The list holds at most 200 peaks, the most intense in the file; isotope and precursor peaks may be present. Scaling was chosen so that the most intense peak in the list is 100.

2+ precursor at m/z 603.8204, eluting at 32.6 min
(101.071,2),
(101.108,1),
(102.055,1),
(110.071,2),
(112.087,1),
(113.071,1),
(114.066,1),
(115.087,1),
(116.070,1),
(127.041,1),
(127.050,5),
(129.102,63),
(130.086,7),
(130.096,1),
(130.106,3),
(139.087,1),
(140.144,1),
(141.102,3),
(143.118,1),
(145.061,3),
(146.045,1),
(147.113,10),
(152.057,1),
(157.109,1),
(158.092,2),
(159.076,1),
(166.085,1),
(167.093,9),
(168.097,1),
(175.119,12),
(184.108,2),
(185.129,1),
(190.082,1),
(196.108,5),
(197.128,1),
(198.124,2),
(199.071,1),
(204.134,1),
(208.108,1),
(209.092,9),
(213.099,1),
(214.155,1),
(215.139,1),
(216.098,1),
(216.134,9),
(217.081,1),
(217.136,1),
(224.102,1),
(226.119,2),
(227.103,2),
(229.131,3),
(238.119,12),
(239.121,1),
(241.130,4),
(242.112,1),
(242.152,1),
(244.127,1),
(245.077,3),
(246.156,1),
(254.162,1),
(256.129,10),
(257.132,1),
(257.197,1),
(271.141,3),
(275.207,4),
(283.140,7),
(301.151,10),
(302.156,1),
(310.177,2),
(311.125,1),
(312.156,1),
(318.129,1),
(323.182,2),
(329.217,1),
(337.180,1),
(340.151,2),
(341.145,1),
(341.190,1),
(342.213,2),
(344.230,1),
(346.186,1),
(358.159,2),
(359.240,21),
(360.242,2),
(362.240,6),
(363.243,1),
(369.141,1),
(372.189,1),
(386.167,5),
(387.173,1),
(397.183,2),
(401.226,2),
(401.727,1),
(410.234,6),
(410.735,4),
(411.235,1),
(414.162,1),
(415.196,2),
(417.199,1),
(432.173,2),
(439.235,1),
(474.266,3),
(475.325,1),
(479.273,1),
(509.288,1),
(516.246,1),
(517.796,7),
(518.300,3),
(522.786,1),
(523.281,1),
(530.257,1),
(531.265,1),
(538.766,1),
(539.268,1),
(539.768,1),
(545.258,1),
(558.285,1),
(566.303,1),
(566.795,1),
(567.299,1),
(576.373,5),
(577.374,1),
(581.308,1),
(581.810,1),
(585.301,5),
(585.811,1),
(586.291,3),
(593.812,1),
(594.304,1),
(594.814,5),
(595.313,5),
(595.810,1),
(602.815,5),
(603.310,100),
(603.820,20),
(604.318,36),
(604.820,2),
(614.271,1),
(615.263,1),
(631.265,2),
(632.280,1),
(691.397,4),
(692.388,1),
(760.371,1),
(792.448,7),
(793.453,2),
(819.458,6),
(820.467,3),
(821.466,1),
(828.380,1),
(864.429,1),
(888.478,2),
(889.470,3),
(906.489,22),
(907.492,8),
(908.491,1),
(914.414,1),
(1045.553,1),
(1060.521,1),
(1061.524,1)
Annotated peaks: 147.11: y1, 275.21: y2, 362.24: y3, 475.33: y4, 576.37: y5, 691.40: y6, 792.45: y7, 906.49: y8, 517.80: y9²⁺, 301.15: b2, 415.20: b3, 516.25: b4, 631.27: b5, 1060.52: b9, 129.10: y1-H2O, 130.09: y1-NH3, 257.20: y2-H2O, 344.23: y3-H2O, 888.48: y8-H2O, 889.47: y8-NH3, 509.29: y9-NH3²⁺, 283.14: b2-H2O, 397.18: b3-H2O, 828.38: b7-NH3, 914.41: b8-H2O, 145.06: a1, 594.81: p-H2O²⁺, 603.82: p²⁺, 318.13: internal TDT, 329.22: internal LSK, 417.20: internal DTLS, 432.17: internal NTDT, 101.11: imm(K), 130.11: y1-H2O+i, 302.16: b2+i, 363.24: y3+i, 518.30: y9²⁺+i, 577.37: y5+i, 595.31: p-H2O²⁺+i, 595.81: p-H2O²⁺+2i, 793.45: y7+i, 907.49: y8+i, 908.49: y8+2i, 1061.52: b9+i
Top candidate: (cam)-DKNTDTLSKK
Assignment confidence: medium, 70%
Also possible: D(cam)KNTDTLSKK - very low, 15%
Species: Homo sapiens | Neutral mass: 1205.626 Da

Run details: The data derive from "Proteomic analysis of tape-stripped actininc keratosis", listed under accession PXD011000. The sample derives from Homo sapiens. Conditions of this sample: material: skin stratum corneum (tape strip); clinical group: actinic keratosis lesion. The protease here was trypsin. Tandem mass spectra were obtained on Q Exactive by means of HCD fragmentation.